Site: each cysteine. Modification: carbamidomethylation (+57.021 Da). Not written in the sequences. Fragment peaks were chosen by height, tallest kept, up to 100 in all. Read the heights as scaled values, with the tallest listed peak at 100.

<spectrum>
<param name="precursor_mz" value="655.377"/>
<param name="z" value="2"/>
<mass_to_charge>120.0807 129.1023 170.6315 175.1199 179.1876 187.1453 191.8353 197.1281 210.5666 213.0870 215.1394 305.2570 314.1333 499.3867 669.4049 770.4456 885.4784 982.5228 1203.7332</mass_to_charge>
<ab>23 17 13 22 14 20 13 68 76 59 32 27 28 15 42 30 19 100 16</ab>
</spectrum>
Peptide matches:
  LTLPDTPAALAAR (99%)
Mods: none
Calculated monoisotopic mass: 1308.7402 Da
Share of listed intensity explained: 66%
Backbone bonds with an ion: 6 of 12
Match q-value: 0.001
Source protein: D-glycero-beta-D-manno-heptose 1-phosphate adenylyltransferase (hldC, Q0KFD1)
Protein positions: 10-22
Protein's organism: Cupriavidus necator
Neutral mass: 1308.739 Da
Order taken from the database: L1-T2, P7-A12
Explained peaks: y1+ = 175.1199, a2+ = 187.1453, b2-H2O+ = 197.1281, internal-PD = 213.0870, b2+ = 215.1394, internal-PDT = 314.1333, y7+ = 669.4049, y8+ = 770.4456, y9+ = 885.4784, y10+ = 982.5228

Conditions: The biological source of the sample is Cupriavidus necator H16. Sample details: strain: Re2058/pCB113 (derived from H16); material: promoter pull-down eluate from crude protein extract; medium: mineral salts medium with canola oil and urea; treatment: promoter DNA pull-down. Digestion of the proteins employed trypsin. Measurements were performed with Q Exactive HF as the instrument. Fragment peaks have been charge-reduced to 1+ wherever their charge could be determined.